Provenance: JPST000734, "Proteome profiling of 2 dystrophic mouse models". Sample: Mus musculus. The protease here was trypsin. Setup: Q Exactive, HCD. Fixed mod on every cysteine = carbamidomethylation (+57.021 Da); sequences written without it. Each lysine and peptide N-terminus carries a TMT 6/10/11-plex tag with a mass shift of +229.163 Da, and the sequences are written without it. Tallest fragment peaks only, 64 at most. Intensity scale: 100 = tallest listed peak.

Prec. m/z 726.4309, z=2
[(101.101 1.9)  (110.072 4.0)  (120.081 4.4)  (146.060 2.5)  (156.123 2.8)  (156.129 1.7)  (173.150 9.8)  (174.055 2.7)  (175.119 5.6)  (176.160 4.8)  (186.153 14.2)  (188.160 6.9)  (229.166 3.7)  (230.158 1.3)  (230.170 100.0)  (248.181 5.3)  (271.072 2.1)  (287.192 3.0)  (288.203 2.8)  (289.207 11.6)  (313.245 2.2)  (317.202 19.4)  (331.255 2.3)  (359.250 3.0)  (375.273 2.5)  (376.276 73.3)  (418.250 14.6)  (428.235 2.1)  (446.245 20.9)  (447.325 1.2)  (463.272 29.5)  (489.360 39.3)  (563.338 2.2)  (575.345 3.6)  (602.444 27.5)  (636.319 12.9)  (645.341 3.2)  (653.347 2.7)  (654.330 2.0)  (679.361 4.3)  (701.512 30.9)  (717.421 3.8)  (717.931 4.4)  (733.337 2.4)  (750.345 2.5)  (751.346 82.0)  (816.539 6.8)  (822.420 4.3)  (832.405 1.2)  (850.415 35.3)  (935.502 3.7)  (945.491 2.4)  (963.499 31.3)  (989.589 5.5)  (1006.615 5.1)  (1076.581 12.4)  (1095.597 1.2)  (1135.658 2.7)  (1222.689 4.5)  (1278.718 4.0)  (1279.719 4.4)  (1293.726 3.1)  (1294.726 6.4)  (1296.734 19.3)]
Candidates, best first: {"SEW[+3.9949]DVLLK": "high, 90%"}
Chemical formula: C61[13C]8H112N12[15N]2O19 | Matched intensity: 75% | Cleavages seen: 7 of 7 | Order taken from the database: none
Ion assignments:
| m/z | ion |
|---|---|
| 376.28 | y1 |
| 489.36 | y2 |
| 602.44 | y3 |
| 701.51 | y4 |
| 816.54 | y5 |
| 1006.62 | y6 |
| 1135.66 | y7 |
| 317.20 | b1 |
| 446.25 | b2 |
| 636.32 | b3 |
| 751.35 | b4 |
| 850.42 | b5 |
| 963.50 | b6 |
| 1076.58 | b7 |
| 359.25 | y1-NH3 |
| 989.59 | y6-NH3 |
| 428.24 | b2-H2O |
| 733.34 | b4-H2O |
| 832.41 | b5-H2O |
| 945.49 | b6-H2O |
| 289.21 | a1 |
| 418.25 | a2 |
| 822.42 | a5 |
| 935.50 | a6 |
| 717.42 | precursor-H2O^2 |
| 230.17 | whole tag |